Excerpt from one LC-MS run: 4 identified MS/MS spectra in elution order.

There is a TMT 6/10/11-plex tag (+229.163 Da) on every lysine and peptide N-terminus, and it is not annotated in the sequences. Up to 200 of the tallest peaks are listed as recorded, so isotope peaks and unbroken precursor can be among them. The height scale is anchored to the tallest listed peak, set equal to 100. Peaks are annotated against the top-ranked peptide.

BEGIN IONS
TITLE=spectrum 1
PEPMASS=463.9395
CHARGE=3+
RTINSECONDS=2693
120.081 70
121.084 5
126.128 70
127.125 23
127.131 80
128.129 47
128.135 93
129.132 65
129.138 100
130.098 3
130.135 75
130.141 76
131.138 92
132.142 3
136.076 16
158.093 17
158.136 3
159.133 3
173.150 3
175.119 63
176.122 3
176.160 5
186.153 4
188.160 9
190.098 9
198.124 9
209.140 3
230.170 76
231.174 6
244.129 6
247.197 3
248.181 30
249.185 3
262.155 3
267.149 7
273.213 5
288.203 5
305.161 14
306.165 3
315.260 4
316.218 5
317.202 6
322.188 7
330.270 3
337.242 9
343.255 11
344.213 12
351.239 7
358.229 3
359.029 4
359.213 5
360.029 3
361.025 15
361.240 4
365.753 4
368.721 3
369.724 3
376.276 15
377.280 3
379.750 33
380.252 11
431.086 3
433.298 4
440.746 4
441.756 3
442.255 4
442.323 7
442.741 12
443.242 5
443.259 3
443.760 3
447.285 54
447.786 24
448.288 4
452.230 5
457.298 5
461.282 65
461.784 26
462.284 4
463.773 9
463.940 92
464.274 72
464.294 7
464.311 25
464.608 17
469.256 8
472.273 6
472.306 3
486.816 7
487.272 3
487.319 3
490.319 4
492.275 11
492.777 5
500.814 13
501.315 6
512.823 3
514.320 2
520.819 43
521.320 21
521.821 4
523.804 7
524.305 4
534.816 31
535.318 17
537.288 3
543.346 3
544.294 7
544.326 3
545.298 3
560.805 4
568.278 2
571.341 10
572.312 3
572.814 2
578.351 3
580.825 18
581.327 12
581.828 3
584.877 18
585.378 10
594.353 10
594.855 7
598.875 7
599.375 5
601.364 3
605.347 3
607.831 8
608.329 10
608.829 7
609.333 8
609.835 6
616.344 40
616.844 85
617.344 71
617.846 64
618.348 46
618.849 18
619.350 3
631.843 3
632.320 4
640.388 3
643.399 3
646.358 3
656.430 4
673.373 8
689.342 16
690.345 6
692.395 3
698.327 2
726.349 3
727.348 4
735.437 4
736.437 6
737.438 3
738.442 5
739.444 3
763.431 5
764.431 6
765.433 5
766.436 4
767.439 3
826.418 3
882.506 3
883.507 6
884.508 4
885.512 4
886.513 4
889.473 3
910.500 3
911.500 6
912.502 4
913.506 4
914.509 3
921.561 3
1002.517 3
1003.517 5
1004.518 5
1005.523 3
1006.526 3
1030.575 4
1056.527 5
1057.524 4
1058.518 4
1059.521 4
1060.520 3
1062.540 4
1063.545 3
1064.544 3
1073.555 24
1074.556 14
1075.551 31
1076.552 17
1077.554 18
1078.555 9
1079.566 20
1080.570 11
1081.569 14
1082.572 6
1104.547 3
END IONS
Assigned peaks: immonium F at 120.081 | immonium F iso1 at 121.084 | reporter at 126.128 | reporter at 127.125 | reporter at 127.131 | reporter at 128.129 | reporter at 128.135 | reporter at 129.132 | reporter at 129.138 | reporter at 130.135 | reporter at 130.141 | reporter at 131.138 | reporter iso1 at 132.142 | immonium Y at 136.076 | y1-NH3 at 158.093 | y1 at 175.119 | y1 iso1 at 176.122 | cleaved tag at 230.170 | cleaved tag iso1 at 231.174 | y2-NH3 at 305.161 | y2-NH3 iso1 at 306.165 | a1 at 316.218 | y2 at 322.188 | b1 at 344.213 | b2^2 at 351.239 | b3^2 at 379.750 | b3^2 iso1 at 380.252 | y3-NH3 at 452.230 | b4^2 at 461.282 | b4^2 iso1 at 461.784 | b4^2 iso2 at 462.284 | prec^3 at 463.940 | prec^3 iso1 at 464.274 | prec^3 iso2 at 464.608 | y3 at 469.256 | y6^2 at 523.804 | y6^2 iso1 at 524.305 | b5^2 at 534.816 | b5^2 iso1 at 535.318 | KGY internal at 578.351 | y4 at 632.320 | y5 at 689.342 | y5 iso1 at 690.345 | b4 at 921.561
Peptide: NKGYFFR
Match probability: 99%
Competing matches: -
Explained intensity: 52%; From protein: Titin (sls, Q9I7U4); Observed mass: 1388.797 Da

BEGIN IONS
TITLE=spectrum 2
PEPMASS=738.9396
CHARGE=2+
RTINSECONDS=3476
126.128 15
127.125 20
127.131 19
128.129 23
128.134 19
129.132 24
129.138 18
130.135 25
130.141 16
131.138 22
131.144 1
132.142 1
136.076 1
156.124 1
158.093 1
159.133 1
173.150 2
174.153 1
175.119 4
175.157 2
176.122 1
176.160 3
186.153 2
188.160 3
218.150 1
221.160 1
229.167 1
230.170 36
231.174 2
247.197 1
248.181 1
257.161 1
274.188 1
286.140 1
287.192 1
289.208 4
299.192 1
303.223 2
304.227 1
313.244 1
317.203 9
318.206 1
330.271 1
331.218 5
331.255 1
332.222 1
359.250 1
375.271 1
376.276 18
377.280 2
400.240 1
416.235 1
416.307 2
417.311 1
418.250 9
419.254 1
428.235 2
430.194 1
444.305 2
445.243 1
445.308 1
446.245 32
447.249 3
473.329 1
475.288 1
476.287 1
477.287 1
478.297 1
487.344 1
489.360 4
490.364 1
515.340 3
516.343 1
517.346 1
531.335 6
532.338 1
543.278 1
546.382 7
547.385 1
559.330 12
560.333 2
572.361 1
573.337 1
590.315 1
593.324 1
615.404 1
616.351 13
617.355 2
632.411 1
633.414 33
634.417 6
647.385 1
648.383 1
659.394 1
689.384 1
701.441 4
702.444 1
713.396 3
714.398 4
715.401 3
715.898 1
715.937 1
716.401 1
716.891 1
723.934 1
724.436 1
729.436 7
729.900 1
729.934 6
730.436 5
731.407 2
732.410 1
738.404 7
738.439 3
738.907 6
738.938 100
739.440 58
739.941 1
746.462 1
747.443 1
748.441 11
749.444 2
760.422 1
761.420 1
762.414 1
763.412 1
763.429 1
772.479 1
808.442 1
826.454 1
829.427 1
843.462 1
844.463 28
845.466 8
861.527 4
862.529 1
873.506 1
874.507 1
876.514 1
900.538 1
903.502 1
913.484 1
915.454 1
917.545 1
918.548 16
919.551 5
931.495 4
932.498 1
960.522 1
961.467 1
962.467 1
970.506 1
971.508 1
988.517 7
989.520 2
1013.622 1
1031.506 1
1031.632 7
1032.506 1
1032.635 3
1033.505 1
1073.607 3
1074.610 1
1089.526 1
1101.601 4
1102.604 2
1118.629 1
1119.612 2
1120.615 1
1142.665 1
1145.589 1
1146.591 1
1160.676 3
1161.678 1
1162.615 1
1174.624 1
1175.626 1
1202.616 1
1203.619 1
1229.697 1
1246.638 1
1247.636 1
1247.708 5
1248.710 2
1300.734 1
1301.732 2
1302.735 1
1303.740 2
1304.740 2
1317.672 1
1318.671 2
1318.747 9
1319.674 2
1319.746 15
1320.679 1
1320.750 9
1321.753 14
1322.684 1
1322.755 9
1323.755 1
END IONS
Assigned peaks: reporter at 126.128 | reporter at 127.125 | reporter at 127.131 | reporter at 128.129 | reporter at 128.134 | reporter at 129.132 | reporter at 129.138 | reporter at 130.135 | reporter at 130.141 | reporter at 131.138 | reporter at 131.144 | reporter iso1 at 132.142 | cleaved tag at 230.170 | cleaved tag iso1 at 231.174 | GLD internal at 286.140 | a1 at 289.208 | b1 at 317.203 | b1 iso1 at 318.206 | y1-NH3 at 359.250 | y1 at 376.276 | y1 iso1 at 377.280 | a2 at 418.250 | a2 iso1 at 419.254 | b2-H2O at 428.235 | b2 at 446.245 | b2 iso1 at 447.249 | y2 at 489.360 | y2 iso1 at 490.364 | a3 at 531.335 | a3 iso1 at 532.338 | y3 at 546.382 | y3 iso1 at 547.385 | b3 at 559.330 | b3 iso1 at 560.333 | y4-H2O at 615.404 | b4 at 616.351 | b4 iso1 at 617.355 | y4 at 633.414 | y4 iso1 at 634.417 | a5 at 701.441 | a5 iso1 at 702.444 | b5 at 729.436 | b5 iso1 at 730.436 | prec^2 at 738.938 | prec^2 iso1 at 739.440 | prec^2 iso2 at 739.941 | y5 at 748.441 | y5 iso1 at 749.444 | b6-H2O at 826.454 | b6 at 844.463 | b6 iso1 at 845.466 | y6 at 861.527 | y6 iso1 at 862.529 | y7-H2O at 900.538 | a7 at 903.502 | b7-H2O at 913.484 | y7 at 918.548 | y7 iso1 at 919.551 | b7 at 931.495 | b7 iso1 at 932.498 | a8 at 960.522 | b8-H2O at 970.506 | b8-H2O iso1 at 971.508 | b8 at 988.517 | b8 iso1 at 989.520 | y8-H2O at 1013.622 | y8 at 1031.632 | y8 iso1 at 1032.635 | a9 at 1073.607 | a9 iso1 at 1074.610 | b9 at 1101.601 | b9 iso1 at 1102.604 | y9-H2O at 1142.665 | y9 at 1160.676 | y9 iso1 at 1161.678
Peptide: SEIGLDSGLK
Match probability: 99%
Competing matches: -
Explained intensity: 78%; From protein: LD30155p (lost, Q9VN21); Observed mass: 1475.865 Da

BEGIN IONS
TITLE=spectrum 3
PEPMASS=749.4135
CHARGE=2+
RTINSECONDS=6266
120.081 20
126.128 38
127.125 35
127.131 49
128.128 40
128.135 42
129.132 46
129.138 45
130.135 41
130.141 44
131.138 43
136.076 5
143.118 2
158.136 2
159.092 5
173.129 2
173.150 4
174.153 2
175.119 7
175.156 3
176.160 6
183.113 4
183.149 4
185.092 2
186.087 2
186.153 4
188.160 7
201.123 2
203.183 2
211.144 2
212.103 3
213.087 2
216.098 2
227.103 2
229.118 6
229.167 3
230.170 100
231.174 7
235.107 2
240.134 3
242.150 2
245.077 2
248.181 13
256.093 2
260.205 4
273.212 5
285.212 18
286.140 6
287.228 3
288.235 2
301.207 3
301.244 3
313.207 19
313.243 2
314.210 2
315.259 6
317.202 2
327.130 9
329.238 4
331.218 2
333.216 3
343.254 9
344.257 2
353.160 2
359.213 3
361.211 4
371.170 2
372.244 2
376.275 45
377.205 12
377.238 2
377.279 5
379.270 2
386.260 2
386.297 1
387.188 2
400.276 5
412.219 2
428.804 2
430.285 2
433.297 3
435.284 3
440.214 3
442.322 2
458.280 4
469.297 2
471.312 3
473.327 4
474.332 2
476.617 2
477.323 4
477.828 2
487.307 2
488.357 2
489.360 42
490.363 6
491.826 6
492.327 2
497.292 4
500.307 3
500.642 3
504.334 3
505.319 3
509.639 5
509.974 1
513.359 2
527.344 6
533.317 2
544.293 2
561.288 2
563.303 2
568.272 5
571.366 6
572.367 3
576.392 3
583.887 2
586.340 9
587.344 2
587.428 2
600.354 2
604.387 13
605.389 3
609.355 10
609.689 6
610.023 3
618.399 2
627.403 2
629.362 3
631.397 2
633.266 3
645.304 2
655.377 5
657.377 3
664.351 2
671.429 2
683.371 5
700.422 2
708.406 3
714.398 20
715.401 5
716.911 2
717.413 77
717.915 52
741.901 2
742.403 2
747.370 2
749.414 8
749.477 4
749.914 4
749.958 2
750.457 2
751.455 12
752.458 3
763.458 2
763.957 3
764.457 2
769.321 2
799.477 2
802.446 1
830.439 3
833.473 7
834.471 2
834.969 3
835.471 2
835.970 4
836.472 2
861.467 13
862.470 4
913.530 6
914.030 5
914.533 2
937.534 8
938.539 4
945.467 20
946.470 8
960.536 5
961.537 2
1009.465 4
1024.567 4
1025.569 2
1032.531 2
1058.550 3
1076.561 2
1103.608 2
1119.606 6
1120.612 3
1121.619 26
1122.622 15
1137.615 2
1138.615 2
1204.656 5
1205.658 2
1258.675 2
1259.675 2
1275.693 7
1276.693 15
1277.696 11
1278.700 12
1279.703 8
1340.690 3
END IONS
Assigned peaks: immonium F at 120.081 | reporter at 126.128 | reporter at 127.125 | reporter at 127.131 | reporter at 128.128 | reporter at 128.135 | reporter at 129.132 | reporter at 129.138 | reporter at 130.135 | reporter at 130.141 | reporter at 131.138 | immonium W at 159.092 | cleaved tag at 230.170 | cleaved tag iso1 at 231.174 | PSW-H2O internal at 353.160 | PSW internal at 371.170 | y1 at 376.275 | b1 at 377.205 | y1 iso1 at 377.279 | y2 at 489.360 | y2 iso1 at 490.363 | b3-CH4SO at 497.292 | b3 at 561.288 | y3 at 604.387 | y3 iso1 at 605.389 | PSWFD internal at 633.266 | b4-CH4SO at 683.371 | prec-CH4SO^2 at 717.413 | prec-CH4SO^2 iso1 at 717.915 | b4 at 747.370 | prec^2 at 749.414 | prec^2 iso1 at 749.914 | y4 at 751.455 | y4 iso1 at 752.458 | b5-CH4SO at 830.439 | y5 at 937.534 | y5 iso1 at 938.539 | b6-CH4SO at 945.467 | b6-CH4SO iso1 at 946.470 | b6 at 1009.465 | y6 at 1024.567 | y6 iso1 at 1025.569 | b7-CH4SO at 1058.550 | y7-H2O at 1103.608 | y7 at 1121.619 | y7 iso1 at 1122.622
Peptide: M[Oxidation]PSWFDLK
Match probability: 99%
Competing matches: -
Explained intensity: 62%; Observed mass: 1496.812 Da

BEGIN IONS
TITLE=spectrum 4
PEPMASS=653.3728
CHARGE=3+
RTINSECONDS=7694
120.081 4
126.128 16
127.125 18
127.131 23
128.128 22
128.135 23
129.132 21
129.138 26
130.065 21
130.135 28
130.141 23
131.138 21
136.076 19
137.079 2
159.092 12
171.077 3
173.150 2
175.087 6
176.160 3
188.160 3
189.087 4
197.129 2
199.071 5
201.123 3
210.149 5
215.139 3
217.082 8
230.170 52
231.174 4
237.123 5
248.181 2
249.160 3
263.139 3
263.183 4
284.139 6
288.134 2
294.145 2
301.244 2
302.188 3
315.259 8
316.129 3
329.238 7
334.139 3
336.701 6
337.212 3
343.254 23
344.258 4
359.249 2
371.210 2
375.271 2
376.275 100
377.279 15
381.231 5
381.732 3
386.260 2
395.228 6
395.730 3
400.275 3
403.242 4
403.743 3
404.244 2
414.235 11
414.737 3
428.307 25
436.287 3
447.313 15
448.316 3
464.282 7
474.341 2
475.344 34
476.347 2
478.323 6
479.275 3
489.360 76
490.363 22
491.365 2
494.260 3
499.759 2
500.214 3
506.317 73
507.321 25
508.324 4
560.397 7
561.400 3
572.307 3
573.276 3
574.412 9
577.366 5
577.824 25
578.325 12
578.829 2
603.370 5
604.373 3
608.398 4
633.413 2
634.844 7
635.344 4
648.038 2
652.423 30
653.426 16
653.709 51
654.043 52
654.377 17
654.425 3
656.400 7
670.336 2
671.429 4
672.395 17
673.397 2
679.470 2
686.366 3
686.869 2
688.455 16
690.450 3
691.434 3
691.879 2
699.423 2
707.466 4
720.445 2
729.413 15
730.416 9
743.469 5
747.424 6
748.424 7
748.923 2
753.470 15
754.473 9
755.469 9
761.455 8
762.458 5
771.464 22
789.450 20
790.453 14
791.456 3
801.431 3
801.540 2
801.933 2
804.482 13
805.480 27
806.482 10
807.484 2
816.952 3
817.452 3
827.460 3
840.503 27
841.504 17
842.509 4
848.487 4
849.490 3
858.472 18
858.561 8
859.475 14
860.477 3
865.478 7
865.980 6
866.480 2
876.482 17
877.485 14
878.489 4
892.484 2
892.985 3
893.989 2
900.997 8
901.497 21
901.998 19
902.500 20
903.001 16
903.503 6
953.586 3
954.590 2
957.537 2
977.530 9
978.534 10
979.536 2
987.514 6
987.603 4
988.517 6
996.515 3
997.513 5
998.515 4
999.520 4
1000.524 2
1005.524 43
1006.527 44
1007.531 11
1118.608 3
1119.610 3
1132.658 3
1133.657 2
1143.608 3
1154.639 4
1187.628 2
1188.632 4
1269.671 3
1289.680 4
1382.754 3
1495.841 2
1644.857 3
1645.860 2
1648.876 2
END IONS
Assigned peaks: reporter at 126.128 | reporter at 127.125 | reporter at 127.131 | reporter at 128.128 | reporter at 128.135 | reporter at 129.132 | reporter at 129.138 | reporter at 130.135 | reporter at 130.141 | reporter at 131.138 | immonium Y at 136.076 | immonium Y iso1 at 137.079 | immonium W at 159.092 | ST-H2O internal at 171.077 | ST internal at 189.087 | SE-H2O internal at 199.071 | IS internal at 201.123 | SE internal at 217.082 | cleaved tag at 230.170 | cleaved tag iso1 at 231.174 | PW internal at 284.139 | a1 at 315.259 | b1 at 343.254 | b1 iso1 at 344.258 | y1-NH3 at 359.249 | y1 at 376.275 | y1 iso1 at 377.279 | a2 at 478.323 | y2 at 489.360 | y2 iso1 at 490.363 | y2 iso2 at 491.365 | PWSE internal at 500.214 | b2 at 506.317 | b2 iso1 at 507.321 | b2 iso2 at 508.324 | b3 at 603.370 | b3 iso1 at 604.373 | y4 at 753.470 | y4 iso1 at 754.473 | y4 iso2 at 755.469 | a4 at 761.455 | a4 iso1 at 762.458 | b4 at 789.450 | b4 iso1 at 790.453 | b4 iso2 at 791.456 | y5 at 840.503 | y5 iso1 at 841.504 | y5 iso2 at 842.509 | a5 at 848.487 | a5 iso1 at 849.490 | b5-H2O at 858.472 | b5-H2O iso1 at 859.475 | b5-H2O iso2 at 860.477 | b5 at 876.482 | b5 iso1 at 877.485 | b5 iso2 at 878.489 | y6 at 953.586 | y6 iso1 at 954.590 | a6 at 977.530 | a6 iso1 at 978.534 | a6 iso2 at 979.536 | b6-H2O at 987.514 | b6-H2O iso1 at 988.517 | b6 at 1005.524 | b6 iso1 at 1006.527 | b6 iso2 at 1007.531 | b7 at 1118.608 | b7 iso1 at 1119.610 | b8-H2O at 1187.628
Peptide: LYPWSEISTYIK
Match probability: 99%
Competing matches: -
Explained intensity: 54%; From protein: Cytoplasmic aconitate hydratase (Irp-1A, Q9NFX3); Observed mass: 1957.097 Da

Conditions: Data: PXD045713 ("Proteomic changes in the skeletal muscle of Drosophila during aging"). Source organism: Drosophila melanogaster. Sample details: run type: fraction series; strain: w1118; material: thorax (skeletal muscle), male; mixed conditions: age 1 week and 8 weeks; fraction: 15. For digestion, trypsin was used. Spectra from Orbitrap Fusion, fragmentation method HCD.